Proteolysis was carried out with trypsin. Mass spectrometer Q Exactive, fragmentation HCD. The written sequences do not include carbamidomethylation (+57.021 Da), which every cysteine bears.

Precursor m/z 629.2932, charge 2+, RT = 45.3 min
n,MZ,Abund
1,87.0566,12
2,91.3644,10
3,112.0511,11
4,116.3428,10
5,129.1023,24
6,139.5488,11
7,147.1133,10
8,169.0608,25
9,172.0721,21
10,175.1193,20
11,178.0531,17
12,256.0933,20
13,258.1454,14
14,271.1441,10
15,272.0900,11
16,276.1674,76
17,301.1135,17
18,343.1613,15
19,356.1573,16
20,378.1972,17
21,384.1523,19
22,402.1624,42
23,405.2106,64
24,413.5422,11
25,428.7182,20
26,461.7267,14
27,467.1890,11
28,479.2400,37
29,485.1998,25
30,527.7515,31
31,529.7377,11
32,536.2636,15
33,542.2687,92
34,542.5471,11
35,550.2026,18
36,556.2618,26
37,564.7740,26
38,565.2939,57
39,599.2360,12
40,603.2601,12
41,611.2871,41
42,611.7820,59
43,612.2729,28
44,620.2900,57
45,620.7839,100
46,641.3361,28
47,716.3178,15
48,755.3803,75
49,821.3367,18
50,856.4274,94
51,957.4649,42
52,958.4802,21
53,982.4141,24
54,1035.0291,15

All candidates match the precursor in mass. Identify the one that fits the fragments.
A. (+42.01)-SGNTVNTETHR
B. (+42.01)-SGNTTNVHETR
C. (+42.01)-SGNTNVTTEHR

Answer: B
b and y ions matched in the spectrum: 11 for A, 16 for B and 11 for C.

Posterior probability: 0.99
Assignments:
m/z 175.1193: y1
m/z 276.1674: y2
m/z 405.2106: y3
m/z 542.2687: y4
m/z 641.3361: y5
m/z 755.3803: y6
m/z 378.1972: y6^2
m/z 856.4274: y7
m/z 428.7182: y7^2
m/z 479.2400: y8^2
m/z 536.2636: y9^2
m/z 564.7740: y10^2
m/z 301.1135: b3
m/z 402.1624: b4
m/z 716.3178: b7
m/z 982.4141: b9
m/z 527.7515: y9-17^2
m/z 556.2618: y10-17^2
m/z 169.0608: b2-18
m/z 384.1523: b4-18
m/z 485.1998: b5-18
m/z 599.2360: b6-18
m/z 620.2900: precursor-18^2
m/z 620.7839: precursor-17^2
m/z 172.0721: int. GN
m/z 87.0566: immonium N